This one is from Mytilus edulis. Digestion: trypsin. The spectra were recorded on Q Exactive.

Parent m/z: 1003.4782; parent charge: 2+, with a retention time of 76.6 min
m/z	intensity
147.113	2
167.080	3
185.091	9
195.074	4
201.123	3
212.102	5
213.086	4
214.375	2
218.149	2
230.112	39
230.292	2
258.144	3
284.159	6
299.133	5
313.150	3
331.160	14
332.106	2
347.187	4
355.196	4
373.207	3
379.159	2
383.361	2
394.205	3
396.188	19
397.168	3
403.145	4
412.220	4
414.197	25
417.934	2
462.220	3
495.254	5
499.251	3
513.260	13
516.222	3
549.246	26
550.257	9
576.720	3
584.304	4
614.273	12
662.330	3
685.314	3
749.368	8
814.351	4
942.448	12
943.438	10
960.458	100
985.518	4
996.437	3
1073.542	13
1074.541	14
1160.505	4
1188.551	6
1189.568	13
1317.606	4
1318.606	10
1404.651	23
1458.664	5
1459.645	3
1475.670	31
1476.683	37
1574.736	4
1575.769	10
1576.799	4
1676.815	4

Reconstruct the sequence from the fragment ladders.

For the precursor at m/z 1003.4782 in charge state 2+, the neutral mass is 2004.942 Da.

Starting from water plus a proton (19.018), the y series reads from the C-terminus:
y1 147.113: +128.095 = K
y3 347.187: +200.074 = a gap consistent with A + E
y4 462.220: +115.033 = D
y5 549.246: +87.026 = S
y6 662.330: +113.084 = L/I
y7 749.368: +87.038 = S
y9 960.458: +211.090 = a gap consistent with N + P
y10 1073.542: +113.084 = L/I
y11 1188.551: +115.009 = D
y12 1317.606: +129.055 = E
y13 1404.651: +87.045 = S
y14 1475.670: +71.019 = A
y15 1574.736: +99.066 = V
How far from the last y ion to MH+? 431.21 = a stretch of undetermined residues

From a start of one proton (1.007), the b ions read from the N-terminal end:
b2 230.112: +229.105 = a gap consistent with Q + T
b3 331.160: +101.048 = T

Across the two ladders, b 331.160 to the complement of y 1574.736: 101.06 = T

These steps get as far as [gap 229.105]TTVASEDL[gap 211.090]SLSD[gap 200.074]K, leaving the gaps open. I and L are not distinguished.

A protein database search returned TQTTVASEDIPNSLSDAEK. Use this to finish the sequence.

TQ weighs 229.106, for the gap of 229.105.
PN weighs 211.096, for the gap of 211.090.
AE weighs 200.080, for the gap of 200.074.
The whole peptide comes to 2004.949 Da, against 2004.942 measured.

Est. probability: 0.99
Peak assignments:
- y(9), 960.458
- b(2), 230.112
- y(14) M+1, 1476.683
- y(14), 1475.670
- y(5), 549.246
- b(4)-H2O, 414.197
- y(13), 1404.651
- y(10) M+1, 1074.541
- b(3), 331.160
- y(10), 1073.542
- b(5)-H2O, 513.260
- PNSLSD internal, 614.273
- y(9)-H2O, 942.448
- y(9)-NH3, 943.438
- y(7), 749.368
- y(11), 1188.551
- PNS internal, 299.133
- b(2)-H2O, 212.102
- y(14)-NH3, 1458.664
- IPNS internal, 412.220
- y(12), 1317.606
- y(15), 1574.736
- b(2)-NH3, 213.086
- y(3), 347.187
- ASED internal, 403.145
- b(6)-H2O, 584.304
- y(2)-H2O, 258.144
- b(3)-H2O, 313.150
- y(6), 662.330
- y(4), 462.220
- TTVA internal, 373.207
- PNSLS internal, 499.251
- TV internal, 201.123
- SED internal, 332.106
- y(1), 147.113